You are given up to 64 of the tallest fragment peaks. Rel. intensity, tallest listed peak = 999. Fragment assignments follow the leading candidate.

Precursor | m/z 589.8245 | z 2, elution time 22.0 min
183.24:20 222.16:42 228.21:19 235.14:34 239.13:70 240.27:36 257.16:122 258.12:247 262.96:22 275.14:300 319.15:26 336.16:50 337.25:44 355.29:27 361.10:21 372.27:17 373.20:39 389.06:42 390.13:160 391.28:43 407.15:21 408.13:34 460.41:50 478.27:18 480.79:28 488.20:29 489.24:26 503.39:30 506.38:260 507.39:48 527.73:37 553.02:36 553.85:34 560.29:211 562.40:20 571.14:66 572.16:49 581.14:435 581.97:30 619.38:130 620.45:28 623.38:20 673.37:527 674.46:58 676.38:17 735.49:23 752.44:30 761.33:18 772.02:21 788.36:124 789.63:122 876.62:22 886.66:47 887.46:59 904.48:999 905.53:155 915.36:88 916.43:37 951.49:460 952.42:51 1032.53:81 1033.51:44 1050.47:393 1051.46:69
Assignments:
275.14 → y2 +QK
390.13 → y3 +D
503.39 → y4 +I
560.29 → y5 +G
673.37 → y6 +I
788.36 → y7 +D
951.49 → y8 +Y
1050.47 → y9 +V
228.21 → b2 +KV
506.38 → b4 +YD
619.38 → b5 +I
676.38 → b6 +G
789.63 → b7 +I
904.48 → b8 +D
1032.53 → b9 +Q
257.16 → y2-H2O
258.12 → y2-NH3
372.27 → y3-H2O
488.20 → b4-H2O
887.46 → b8-NH3
478.27 → a4
581.14 → precursor-H2O(2+)
507.39 → b4 M+1
620.45 → b5 M+1
674.46 → y6 M+1
905.53 → b8 M+1
952.42 → y8 M+1
1051.46 → y9 M+1
Likeliest peptide: KVYDIGIDQK
Reliability: 0.99
Modifications: none
Elemental formula: C53H87N13O17
Calculated monoisotopic mass: 1177.6343 Da
Matched intensity: 80%
Cleavages seen: 9 of 9
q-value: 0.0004
Cleavage: one end was not made by the enzyme
Residues whose order the peaks leave open: none

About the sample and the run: The study covers Acetobacterium wieringae and Anaerotignum neopropionicum DSM 3847. The sample: strain: Acetobacterium wieringae strain JM + Anaerotignum neopropionicum DSM 3847; material: cell pellet; treatment: carbon monoxide with 20 mM acetate; medium: basal medium with 1 mM formate, 0.1 g/L yeast extract, 20 mM acetate, CO/N2/CO2 (50:30:20) headspace; time: day 15; extract: SDS lysate, in-gel trypsin digest; fraction: gel slice 3. The proteins underwent trypsin digestion. MS instrument: LTQ Orbitrap | fragmentation: CID. Fragment m/z values are accurate only to about 0.5.